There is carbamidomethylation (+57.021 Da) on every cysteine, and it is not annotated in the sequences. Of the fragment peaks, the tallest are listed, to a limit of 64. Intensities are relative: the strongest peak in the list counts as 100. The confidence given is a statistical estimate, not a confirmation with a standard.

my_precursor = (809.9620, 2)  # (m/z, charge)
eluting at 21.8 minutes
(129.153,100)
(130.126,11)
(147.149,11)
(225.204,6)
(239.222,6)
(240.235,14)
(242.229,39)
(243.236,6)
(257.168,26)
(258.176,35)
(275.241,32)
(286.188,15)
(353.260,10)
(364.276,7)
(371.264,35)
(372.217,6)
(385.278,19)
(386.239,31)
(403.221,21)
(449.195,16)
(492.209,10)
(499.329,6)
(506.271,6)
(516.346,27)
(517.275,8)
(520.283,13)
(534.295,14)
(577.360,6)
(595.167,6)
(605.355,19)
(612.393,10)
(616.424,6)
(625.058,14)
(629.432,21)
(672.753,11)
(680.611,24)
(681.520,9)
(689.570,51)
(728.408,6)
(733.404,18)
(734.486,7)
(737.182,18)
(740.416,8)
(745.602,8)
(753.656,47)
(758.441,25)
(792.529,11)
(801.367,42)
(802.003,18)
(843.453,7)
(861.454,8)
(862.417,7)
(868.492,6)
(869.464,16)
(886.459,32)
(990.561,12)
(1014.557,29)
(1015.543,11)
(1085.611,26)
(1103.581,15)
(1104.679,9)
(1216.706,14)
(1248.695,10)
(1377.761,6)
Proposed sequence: LKEYAKQELLQQK - high, 90%
Modified residues: none | Formula: C73H123N19O22 | Monoisotopic mass: 1617.9090 Da | Precursor error: +0.3 ppm | Share of listed intensity explained: 12% | Order taken from the database: L1-K2, A5-Q7, E8-L10, Q11-K13
Assigned peaks:
mz,ion
758.441,y6
1085.611,y9 +AKQ
1248.695,y10 +Y
1377.761,y11 +E
534.295,b4
1216.706,b10
740.416,y6-H2O
868.492,y7-H2O
869.464,y7-NH3
517.275,b4-NH3
728.408,b12-NH3²⁺

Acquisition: Fragmentation technique: HCD. Sample: chemically synthesised peptides.